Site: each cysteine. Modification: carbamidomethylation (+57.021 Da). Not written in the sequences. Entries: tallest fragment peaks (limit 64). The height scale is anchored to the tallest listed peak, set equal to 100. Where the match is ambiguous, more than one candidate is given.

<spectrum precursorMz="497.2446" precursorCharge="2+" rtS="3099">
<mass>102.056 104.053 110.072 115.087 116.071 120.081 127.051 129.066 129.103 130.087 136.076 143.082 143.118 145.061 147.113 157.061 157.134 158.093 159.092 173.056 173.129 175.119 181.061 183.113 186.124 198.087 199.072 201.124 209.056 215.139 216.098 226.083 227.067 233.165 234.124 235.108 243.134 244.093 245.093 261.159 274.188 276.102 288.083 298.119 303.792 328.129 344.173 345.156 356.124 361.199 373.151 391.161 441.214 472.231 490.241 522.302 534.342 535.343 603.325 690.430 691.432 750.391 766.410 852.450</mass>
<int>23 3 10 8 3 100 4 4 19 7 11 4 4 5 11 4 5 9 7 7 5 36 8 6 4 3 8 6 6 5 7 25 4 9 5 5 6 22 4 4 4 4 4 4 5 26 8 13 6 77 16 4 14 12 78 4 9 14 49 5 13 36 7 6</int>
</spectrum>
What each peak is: {"175.119": "y1+", "361.199": "y2+", "490.241": "y3+", "603.325": "y4+", "750.391": "y5+", "244.093": "b2+", "391.161": "b3+", "158.093": "y1-NH3+", "344.173": "y2-NH3+", "472.231": "y3-H2O+", "226.083": "b2-H2O+", "227.067": "b2-NH3+", "373.151": "b3-H2O+", "102.056": "a1+", "216.098": "a2+", "215.139": "internal LE-CO", "233.165": "internal FL-CO", "243.134": "internal LE", "261.159": "internal FL", "120.081": "immonium F", "159.092": "immonium W"}
First choice: ENFLEWR
Confidence in the match: firm
Alternative assignments: none
Modifications: none; Molecular formula: C46H64N12O13; Mass error: +3.1 ppm; Matched intensity: 64%; Protein: RWD domain-containing protein 1-like (LOC116295817, A0A6P8HW81); Location: 154-160; Measured neutral mass: 992.475 Da

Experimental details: The sample was sourced from Actinia fragacea. Recorded for this sample: extract: SDT buffer protein extract, trypsin digest. Protein digestion was performed with trypsin. Fragmentation by HCD; spectra measured on Q Exactive HF.